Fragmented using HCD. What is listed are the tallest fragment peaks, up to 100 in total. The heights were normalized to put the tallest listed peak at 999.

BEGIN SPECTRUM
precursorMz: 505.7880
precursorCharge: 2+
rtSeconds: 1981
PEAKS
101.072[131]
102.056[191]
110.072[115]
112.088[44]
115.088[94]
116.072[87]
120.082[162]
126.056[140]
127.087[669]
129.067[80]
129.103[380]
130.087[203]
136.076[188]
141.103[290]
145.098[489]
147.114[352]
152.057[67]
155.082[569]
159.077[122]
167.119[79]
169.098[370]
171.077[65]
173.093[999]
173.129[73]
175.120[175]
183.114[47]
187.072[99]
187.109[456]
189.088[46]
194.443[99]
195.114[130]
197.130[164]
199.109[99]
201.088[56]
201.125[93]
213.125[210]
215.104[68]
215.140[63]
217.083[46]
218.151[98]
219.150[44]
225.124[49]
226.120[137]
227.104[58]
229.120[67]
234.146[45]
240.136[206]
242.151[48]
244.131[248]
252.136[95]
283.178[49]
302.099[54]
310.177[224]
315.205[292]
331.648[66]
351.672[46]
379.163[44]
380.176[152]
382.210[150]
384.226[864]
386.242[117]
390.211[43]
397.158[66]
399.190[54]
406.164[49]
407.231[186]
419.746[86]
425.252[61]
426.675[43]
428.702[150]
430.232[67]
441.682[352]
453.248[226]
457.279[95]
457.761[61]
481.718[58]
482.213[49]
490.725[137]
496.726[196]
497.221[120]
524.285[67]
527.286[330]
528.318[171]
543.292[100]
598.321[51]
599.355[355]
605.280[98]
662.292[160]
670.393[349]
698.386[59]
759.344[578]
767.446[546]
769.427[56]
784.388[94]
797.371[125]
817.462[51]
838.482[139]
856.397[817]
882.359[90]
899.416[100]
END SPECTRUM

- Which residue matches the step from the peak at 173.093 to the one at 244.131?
  Subtraction gives 71.038, which matches the residue mass of alanine (A) (71.037).

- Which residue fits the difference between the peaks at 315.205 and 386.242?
  The gap is 71.037, which matches alanine (A), residue mass 71.037.

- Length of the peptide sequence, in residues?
  Its length is 12 residues.

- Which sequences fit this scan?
  TAAPAAAAAPAK - almost certain, 99%

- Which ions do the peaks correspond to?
  147.11 is y1, 218.15 is y2, 315.21 is y3, 386.24 is y4, 457.28 is y5, 528.32 is y6, 599.36 is y7, 670.39 is y8, 767.45 is y9, 384.23 is y9^2+, 838.48 is y10, 419.75 is y10^2+, 173.09 is b2, 244.13 is b3, 129.10 is y1-H2O, 130.09 is y1-NH3, 201.13 is y2-NH3, 155.08 is b2-H2O, 226.12 is b3-H2O, 145.10 is a2, 240.14 is int. AAP, 382.21 is int. PAAAA, 453.25 is int. PAAAAA